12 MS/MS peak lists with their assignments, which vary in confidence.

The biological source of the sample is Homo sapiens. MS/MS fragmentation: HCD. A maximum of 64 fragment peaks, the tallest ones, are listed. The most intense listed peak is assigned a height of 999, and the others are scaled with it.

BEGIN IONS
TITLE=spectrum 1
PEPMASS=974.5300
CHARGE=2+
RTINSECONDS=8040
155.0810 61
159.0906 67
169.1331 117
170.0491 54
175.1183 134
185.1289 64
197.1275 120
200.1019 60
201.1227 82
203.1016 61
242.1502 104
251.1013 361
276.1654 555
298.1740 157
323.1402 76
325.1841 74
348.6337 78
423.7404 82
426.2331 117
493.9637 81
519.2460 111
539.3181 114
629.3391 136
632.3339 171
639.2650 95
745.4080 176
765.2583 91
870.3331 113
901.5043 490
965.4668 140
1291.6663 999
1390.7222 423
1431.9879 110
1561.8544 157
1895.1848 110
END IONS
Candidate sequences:
- TTIAGLVFQDGVILGADTR as its M+1 isotope	strong
PTMs: none
Formula: C86H143N23O28
Monoisotopic mass: 1946.0473 Da
Ions assigned: 175.1183 is y_1, 185.1289 is internal-IA, 203.1016 is b_2, 242.1502 is internal-IAG, 276.1654 is y_2, 298.1740 is b_3-H2O, 426.2331 is b_5-H2O, 519.2460 is y_5, 539.3181 is b_6-H2O, 632.3339 is y_6, 901.5043 is y_9, 1291.6663 is y_12, 1390.7222 is y_13

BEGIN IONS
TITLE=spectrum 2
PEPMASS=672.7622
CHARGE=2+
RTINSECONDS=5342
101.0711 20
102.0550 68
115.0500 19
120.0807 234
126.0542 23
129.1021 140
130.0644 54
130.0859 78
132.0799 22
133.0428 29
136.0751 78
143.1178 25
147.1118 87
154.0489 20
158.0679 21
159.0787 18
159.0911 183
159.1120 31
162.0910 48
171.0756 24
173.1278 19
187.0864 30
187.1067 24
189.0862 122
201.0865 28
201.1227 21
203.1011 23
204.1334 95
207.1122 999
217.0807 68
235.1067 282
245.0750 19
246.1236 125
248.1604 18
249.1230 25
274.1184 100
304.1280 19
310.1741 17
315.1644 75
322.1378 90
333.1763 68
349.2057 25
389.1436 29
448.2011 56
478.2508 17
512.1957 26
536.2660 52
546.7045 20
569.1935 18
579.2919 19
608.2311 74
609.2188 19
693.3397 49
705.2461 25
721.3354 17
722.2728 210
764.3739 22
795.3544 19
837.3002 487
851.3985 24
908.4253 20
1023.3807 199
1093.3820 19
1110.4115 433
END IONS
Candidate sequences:
- SFSWDNC(cam)DEGK	very strong
PTMs: carbamidomethylation on C7
Formula: C56H77N15O22S
Monoisotopic mass: 1343.5088 Da
Ions assigned: 102.0550 is imm. E, 120.0807 is imm. F, 129.1021 is y_1-H2O, 130.0859 is y_1-NH3, 133.0428 is imm. C(cam), 147.1118 is y_1, 159.0911 is imm. W, 187.1067 is y_2-NH3, 204.1334 is y_2, 207.1122 is a_2, 217.0807 is internal-DE-CO, 235.1067 is b_2, 245.0750 is internal-DE, 246.1236 is internal-SW-CO, 274.1184 is internal-SW, 304.1280 is b_3-H2O, 315.1644 is y_3-H2O, 322.1378 is b_3, 333.1763 is y_3, 389.1436 is internal-SWD, 448.2011 is y_4, 512.1957 is y_8(2+), 546.7045 is y_9-H2O(2+), 608.2311 is y_5, 705.2461 is y_6-NH3, 722.2728 is y_6, 837.3002 is y_7, 1023.3807 is y_8, 1093.3820 is y_9-NH3, 1110.4115 is y_9

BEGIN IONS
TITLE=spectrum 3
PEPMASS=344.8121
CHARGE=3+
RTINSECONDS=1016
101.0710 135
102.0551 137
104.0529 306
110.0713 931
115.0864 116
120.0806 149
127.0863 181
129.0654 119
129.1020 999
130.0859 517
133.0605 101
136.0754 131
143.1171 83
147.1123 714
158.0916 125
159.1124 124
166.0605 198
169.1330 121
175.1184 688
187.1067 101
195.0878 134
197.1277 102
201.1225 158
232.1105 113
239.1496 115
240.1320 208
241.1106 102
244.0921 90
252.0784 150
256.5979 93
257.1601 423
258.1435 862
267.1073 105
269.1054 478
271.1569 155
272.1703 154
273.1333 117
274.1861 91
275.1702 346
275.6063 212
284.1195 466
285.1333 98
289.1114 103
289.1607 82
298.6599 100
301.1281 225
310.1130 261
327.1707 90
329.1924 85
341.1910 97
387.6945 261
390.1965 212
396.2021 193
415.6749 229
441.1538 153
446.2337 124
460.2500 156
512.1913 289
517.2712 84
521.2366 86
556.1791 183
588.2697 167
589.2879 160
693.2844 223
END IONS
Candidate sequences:
- AMHGDMDQK	very strong
PTMs: none
Formula: C40H65N13O15S2
Monoisotopic mass: 1031.4165 Da
Ions assigned: 101.0710 is imm. Q, 104.0529 is imm. M, 110.0713 is imm. H, 129.1020 is y_1-H2O, 130.0859 is y_1-NH3, 147.1123 is y_1, 256.5979 is b_5(2+), 257.1601 is y_2-H2O, 258.1435 is y_2-NH3, 275.1702 is y_2, 310.1130 is internal-HGD, 390.1965 is y_3, 415.6749 is y_7(2+), 441.1538 is internal-MHGD, 512.1913 is b_5, 521.2366 is y_4, 693.2844 is y_6

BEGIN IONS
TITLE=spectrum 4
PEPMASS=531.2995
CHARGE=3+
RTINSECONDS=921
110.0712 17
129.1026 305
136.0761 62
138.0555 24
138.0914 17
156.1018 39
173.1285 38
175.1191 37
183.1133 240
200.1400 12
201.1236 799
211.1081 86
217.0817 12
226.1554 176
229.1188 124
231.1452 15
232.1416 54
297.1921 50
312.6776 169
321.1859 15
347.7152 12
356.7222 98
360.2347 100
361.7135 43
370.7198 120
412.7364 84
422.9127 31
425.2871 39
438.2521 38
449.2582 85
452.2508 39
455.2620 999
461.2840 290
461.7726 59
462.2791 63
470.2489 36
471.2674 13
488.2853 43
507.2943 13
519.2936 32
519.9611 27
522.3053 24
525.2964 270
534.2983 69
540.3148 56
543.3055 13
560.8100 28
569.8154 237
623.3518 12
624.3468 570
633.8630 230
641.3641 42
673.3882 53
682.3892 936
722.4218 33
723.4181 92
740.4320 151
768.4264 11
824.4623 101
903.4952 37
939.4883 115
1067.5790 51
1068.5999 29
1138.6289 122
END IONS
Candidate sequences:
- EVPKAKDTVYTKGR	very strong
PTMs: none
Formula: C70H118N20O22
Monoisotopic mass: 1590.8730 Da
Ions assigned: 136.0761 is imm. Y, 175.1191 is y_1, 200.1400 is internal-KA, 201.1236 is a_2, 211.1081 is b_2-H2O, 217.0817 is internal-DT, 226.1554 is internal-PK, 229.1188 is b_2, 231.1452 is y_4(2+), 232.1416 is y_2, 297.1921 is internal-PKA, 312.6776 is y_5(2+), 360.2347 is y_3, 412.7364 is y_7(2+), 422.9127 is y_11(3+), 425.2871 is internal-PKAK, 455.2620 is y_12(3+), 461.2840 is y_4, 470.2489 is y_8(2+), 488.2853 is y_13(3+), 507.2943 is b_5-H2O, 534.2983 is y_9(2+), 540.3148 is internal-PKAKD, 560.8100 is y_10-H2O(2+), 569.8154 is y_10(2+), 624.3468 is y_5, 633.8630 is y_11(2+), 641.3641 is internal-PKAKDT, 673.3882 is y_12-H2O(2+), 682.3892 is y_12(2+), 723.4181 is y_6, 740.4320 is a_7, 768.4264 is b_7, 824.4623 is y_7, 939.4883 is y_8, 1067.5790 is y_9, 1138.6289 is y_10

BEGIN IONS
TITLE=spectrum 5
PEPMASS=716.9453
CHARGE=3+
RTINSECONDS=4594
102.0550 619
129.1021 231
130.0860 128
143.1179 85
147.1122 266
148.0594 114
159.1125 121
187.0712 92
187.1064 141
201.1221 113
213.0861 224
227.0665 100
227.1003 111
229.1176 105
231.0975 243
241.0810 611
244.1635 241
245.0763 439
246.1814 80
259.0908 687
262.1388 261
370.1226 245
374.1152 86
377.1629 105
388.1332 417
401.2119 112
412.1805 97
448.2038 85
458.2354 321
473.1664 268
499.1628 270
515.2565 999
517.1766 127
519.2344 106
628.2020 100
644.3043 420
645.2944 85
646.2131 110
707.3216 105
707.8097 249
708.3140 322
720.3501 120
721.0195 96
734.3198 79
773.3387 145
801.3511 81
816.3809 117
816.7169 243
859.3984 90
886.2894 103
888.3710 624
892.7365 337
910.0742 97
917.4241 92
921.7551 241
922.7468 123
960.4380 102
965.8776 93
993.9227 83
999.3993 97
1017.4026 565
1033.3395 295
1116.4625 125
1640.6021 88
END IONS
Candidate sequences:
- EEEEEEEEVEDEEGGPRE	very strong
PTMs: none
Formula: C84H125N21O45
Monoisotopic mass: 2147.8138 Da
Ions assigned: 102.0550 is a_1, 148.0594 is y_1, 187.0712 is internal-EG, 201.1221 is internal-EV-CO, 227.0665 is internal-ED-H2O, 229.1176 is internal-EV, 231.0975 is a_2, 241.0810 is b_2-H2O, 245.0763 is internal-ED, 259.0908 is b_2, 370.1226 is b_3-H2O, 374.1152 is internal-EDE, 388.1332 is b_3, 401.2119 is y_3, 458.2354 is y_4, 499.1628 is b_4-H2O, 515.2565 is y_5, 517.1766 is b_4, 628.2020 is b_5-H2O, 644.3043 is y_6, 646.2131 is b_5, 773.3387 is y_7, 886.2894 is b_7-H2O, 888.3710 is y_8, 999.3993 is y_9-H2O, 1017.4026 is y_9, 1033.3395 is b_8, 1116.4625 is y_10

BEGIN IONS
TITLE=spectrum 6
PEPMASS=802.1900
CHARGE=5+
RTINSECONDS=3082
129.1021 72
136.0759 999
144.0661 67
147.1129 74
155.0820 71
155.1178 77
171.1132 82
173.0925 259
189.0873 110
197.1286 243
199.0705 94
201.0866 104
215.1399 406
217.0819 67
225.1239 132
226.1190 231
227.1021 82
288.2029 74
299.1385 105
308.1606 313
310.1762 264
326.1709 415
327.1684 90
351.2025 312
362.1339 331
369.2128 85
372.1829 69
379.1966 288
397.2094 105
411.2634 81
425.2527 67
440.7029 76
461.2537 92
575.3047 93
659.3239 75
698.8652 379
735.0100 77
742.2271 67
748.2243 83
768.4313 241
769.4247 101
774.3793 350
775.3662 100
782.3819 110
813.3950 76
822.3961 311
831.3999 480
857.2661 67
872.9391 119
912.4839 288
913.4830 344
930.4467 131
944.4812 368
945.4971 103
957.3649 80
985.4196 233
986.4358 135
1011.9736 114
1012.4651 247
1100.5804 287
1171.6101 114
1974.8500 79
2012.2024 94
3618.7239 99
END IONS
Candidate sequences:
- (carb)-LMQADHWLRRREDSGWELKC(cam)PGAAGVLGPHTEYK	weak
Ions assigned: 129.1021 is a_1, 136.0759 is imm. Y, 147.1129 is y_1, 226.1190 is internal-PGA, 310.1762 is y_2, 698.8652 is y_14(2+), 774.3793 is y_6, 813.3950 is y_7-H2O, 831.3999 is y_7, 944.4812 is y_8, 1100.5804 is y_10, 1171.6101 is y_11

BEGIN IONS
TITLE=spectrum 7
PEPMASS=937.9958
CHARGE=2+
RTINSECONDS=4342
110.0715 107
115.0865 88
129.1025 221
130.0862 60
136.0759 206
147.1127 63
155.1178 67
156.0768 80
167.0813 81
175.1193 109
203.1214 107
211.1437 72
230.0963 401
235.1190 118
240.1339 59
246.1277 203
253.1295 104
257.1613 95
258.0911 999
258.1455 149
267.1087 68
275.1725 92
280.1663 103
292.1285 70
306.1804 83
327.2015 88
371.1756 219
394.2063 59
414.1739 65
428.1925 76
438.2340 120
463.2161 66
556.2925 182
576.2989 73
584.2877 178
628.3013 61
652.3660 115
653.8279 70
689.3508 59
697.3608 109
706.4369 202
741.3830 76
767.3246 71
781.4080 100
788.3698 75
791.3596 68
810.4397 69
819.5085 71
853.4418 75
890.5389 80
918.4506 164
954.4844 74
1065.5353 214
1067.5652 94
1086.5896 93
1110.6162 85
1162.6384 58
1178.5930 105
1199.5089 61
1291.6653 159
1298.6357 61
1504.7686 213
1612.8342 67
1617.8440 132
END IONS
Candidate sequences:
- (ac)-QSIGGVILFHETLYQK	strong
PTMs: acetylation on the N-terminus
Formula: C87H135N21O25
Monoisotopic mass: 1873.9938 Da
Ions assigned: 110.0715 is imm. H, 129.1025 is y_1-H2O, 130.0862 is y_1-NH3, 136.0759 is imm. Y, 147.1127 is y_1, 257.1613 is y_2-H2O, 258.1455 is y_2-NH3, 275.1725 is y_2, 438.2340 is y_3, 652.3660 is y_5, 781.4080 is y_6, 1065.5353 is y_8

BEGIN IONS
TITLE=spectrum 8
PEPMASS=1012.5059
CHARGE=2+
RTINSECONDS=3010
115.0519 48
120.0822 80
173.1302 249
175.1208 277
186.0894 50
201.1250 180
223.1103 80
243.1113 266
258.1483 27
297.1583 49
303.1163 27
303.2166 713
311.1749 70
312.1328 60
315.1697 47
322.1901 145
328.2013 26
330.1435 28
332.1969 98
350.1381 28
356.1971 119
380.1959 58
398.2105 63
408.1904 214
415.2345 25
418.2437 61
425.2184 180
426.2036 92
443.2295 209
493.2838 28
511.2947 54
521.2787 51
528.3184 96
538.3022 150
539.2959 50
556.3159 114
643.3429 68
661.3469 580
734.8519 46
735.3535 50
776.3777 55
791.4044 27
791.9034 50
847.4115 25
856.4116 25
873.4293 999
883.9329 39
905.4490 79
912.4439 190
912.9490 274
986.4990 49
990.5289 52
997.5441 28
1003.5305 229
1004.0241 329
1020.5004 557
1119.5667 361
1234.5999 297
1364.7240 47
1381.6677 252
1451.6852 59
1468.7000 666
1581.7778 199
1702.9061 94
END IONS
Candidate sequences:
- SIGGQISFDVFPDGWDKR	very strong
PTMs: none
Formula: C92H134N24O28
Monoisotopic mass: 2022.9799 Da
Ions assigned: 115.0519 is internal-GG, 120.0822 is imm. F, 173.1302 is a_2, 175.1208 is y_1, 186.0894 is internal-GQ, 201.1250 is b_2, 243.1113 is internal-GGQ, 258.1483 is b_3, 297.1583 is b_4-H2O, 303.2166 is y_2, 315.1697 is b_4, 350.1381 is internal-SFD, 356.1971 is internal-IGGQ, 415.2345 is a_5, 418.2437 is y_3, 425.2184 is b_5-H2O, 426.2036 is b_5-NH3, 443.2295 is b_5, 528.3184 is a_6, 538.3022 is b_6-H2O, 556.3159 is b_6, 643.3429 is b_7, 661.3469 is y_5, 734.8519 is y_12(2+), 735.3535 is y_12(2+) 13C, 776.3777 is y_6, 791.4044 is y_13(2+), 791.9034 is y_13(2+) 13C, 856.4116 is y_7-NH3, 873.4293 is y_7, 883.9329 is y_15(2+), 905.4490 is b_9, 912.4439 is y_16(2+), 912.9490 is y_16(2+) 13C, 986.4990 is b_10-H2O, 1020.5004 is y_8, 1119.5667 is y_9, 1234.5999 is y_10, 1381.6677 is y_11, 1451.6852 is y_12-NH3, 1468.7000 is y_12, 1581.7778 is y_13

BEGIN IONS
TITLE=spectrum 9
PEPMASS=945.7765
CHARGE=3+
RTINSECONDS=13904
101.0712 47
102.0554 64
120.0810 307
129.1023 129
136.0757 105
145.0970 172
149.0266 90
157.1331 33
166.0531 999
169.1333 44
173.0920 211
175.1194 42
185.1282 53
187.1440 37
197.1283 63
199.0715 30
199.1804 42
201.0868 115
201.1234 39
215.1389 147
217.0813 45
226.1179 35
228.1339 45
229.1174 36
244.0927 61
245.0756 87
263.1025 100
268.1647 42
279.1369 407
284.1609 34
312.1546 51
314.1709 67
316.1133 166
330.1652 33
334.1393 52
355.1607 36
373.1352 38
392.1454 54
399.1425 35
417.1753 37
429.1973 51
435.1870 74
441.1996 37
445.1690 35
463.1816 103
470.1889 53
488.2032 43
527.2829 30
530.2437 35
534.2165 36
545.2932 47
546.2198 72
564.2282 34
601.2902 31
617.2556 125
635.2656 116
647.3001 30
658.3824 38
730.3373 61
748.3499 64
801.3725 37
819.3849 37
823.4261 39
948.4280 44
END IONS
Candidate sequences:
- TAFDEAIAELDTLNEESYKDSTLIM(ox)	strong
PTMs: oxidation on M25
Formula: C122H191N27O48S
Monoisotopic mass: 2834.3056 Da
Ions assigned: 102.0554 is imm. E, 120.0810 is imm. F, 136.0757 is imm. Y, 145.0970 is a_2, 157.1331 is internal-AI-CO, 166.0531 is y_1, 173.0920 is b_2, 185.1282 is internal-AI, 199.0715 is internal-DT-H2O, 201.0868 is internal-EA, 201.1234 is internal-LD-CO, 215.1389 is y_2-CH4SO, 217.0813 is internal-DT, 228.1339 is internal-LN, 229.1174 is internal-LD, 244.0927 is internal-NE, 245.0756 is internal-DE, 263.1025 is internal-FD, 279.1369 is y_2, 312.1546 is internal-LDT-H2O, 314.1709 is internal-EAI, 316.1133 is internal-DEA, 330.1652 is internal-LDT, 334.1393 is internal-AFD, 373.1352 is internal-NEE, 392.1454 is internal-FDE, 417.1753 is b_4-H2O, 429.1973 is internal-DEAI, 435.1870 is b_4, 463.1816 is internal-AFDE, 546.2198 is b_5-H2O, 564.2282 is b_5, 617.2556 is b_6-H2O, 635.2656 is b_6, 730.3373 is b_7-H2O, 748.3499 is b_7, 801.3725 is b_8-H2O, 819.3849 is b_8, 823.4261 is y_7, 948.4280 is b_9

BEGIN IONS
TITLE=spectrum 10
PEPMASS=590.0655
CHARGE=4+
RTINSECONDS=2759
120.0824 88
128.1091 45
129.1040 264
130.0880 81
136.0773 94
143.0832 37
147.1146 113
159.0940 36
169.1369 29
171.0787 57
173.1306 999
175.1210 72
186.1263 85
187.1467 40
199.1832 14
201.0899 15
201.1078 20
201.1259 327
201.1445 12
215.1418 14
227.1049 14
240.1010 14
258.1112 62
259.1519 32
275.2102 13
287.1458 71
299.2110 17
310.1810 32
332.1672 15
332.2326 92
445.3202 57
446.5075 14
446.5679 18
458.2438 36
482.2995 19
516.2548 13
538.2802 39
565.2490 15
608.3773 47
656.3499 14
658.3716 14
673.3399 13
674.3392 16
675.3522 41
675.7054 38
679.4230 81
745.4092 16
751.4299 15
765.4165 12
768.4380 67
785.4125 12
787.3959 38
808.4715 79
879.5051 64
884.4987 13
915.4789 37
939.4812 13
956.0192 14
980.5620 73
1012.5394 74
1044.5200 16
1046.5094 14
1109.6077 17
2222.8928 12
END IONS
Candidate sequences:
- EISAM(ox)VLTKMKETAEAYLGKK	weak
- EISAMVLTKM(ox)KETAEAYLGKK	very weak
Ions assigned (top candidate): 129.1040 is y_1-H2O, 130.0880 is y_1-NH3, 136.0773 is imm. Y, 147.1146 is y_1, 215.1418 is a_2, 275.2102 is y_2, 332.2326 is y_3, 445.3202 is y_4, 608.3773 is y_5, 679.4230 is y_6, 808.4715 is y_7, 879.5051 is y_8, 980.5620 is y_9, 1109.6077 is y_10

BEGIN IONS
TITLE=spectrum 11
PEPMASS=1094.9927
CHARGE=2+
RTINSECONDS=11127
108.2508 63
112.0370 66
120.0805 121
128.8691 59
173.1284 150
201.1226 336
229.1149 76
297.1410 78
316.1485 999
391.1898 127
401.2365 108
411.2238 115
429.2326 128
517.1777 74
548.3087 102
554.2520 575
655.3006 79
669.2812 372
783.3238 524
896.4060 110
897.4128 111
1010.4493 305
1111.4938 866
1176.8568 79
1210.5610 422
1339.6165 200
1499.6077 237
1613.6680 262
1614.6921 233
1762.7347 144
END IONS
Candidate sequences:
- SLDLFNC(cam)EVTNLNDYRES	very strong
PTMs: carbamidomethylation on C7
Formula: C92H141N25O35S
Monoisotopic mass: 2187.9743 Da
Ions assigned: 120.0805 is imm. F, 173.1284 is a_2, 201.1226 is b_2, 229.1149 is internal-LD, 316.1485 is b_3, 391.1898 is y_3, 401.2365 is a_4, 411.2238 is b_4-H2O, 429.2326 is b_4, 554.2520 is y_4, 669.2812 is y_5, 783.3238 is y_6, 896.4060 is y_7, 897.4128 is y_7 13C, 1010.4493 is y_8, 1111.4938 is y_9, 1210.5610 is y_10, 1339.6165 is y_11, 1613.6680 is y_13

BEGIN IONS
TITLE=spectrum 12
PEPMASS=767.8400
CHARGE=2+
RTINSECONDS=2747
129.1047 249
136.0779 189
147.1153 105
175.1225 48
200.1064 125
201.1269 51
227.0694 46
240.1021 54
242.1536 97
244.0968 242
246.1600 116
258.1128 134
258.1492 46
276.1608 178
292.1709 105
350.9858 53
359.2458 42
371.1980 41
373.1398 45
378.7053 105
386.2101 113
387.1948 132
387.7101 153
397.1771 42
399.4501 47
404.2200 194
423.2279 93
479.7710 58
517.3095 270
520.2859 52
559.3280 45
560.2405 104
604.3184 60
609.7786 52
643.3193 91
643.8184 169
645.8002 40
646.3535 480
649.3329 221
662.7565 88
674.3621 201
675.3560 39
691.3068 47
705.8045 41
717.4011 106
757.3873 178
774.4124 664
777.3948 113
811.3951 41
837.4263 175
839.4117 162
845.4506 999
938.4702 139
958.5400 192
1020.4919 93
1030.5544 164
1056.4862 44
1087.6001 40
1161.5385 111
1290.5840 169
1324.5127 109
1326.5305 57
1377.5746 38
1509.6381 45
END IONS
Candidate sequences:
- (carb)-Q(deam)DC(cam)EIAQEIQEK	strong
PTMs: carbamylation on the N-terminus, deamidation on Q1 and carbamidomethylation on C3
Formula: C61H99N17O27S
Monoisotopic mass: 1533.6617 Da
Ions assigned: 129.1047 is y_1-H2O, 147.1153 is y_1, 200.1064 is internal-AQ, 240.1021 is internal-QE-H2O, 242.1536 is internal-IQ, 258.1128 is internal-QE, 258.1492 is y_2-H2O, 276.1608 is y_2, 371.1980 is internal-QEI, 378.7053 is y_6-H2O(2+), 386.2101 is y_3-H2O, 387.1948 is y_3-NH3, 387.7101 is y_6(2+), 404.2200 is y_3, 423.2279 is y_7(2+), 479.7710 is y_8(2+), 517.3095 is y_4, 646.3535 is y_5, 757.3873 is y_6-NH3, 774.4124 is y_6, 845.4506 is y_7, 958.5400 is y_8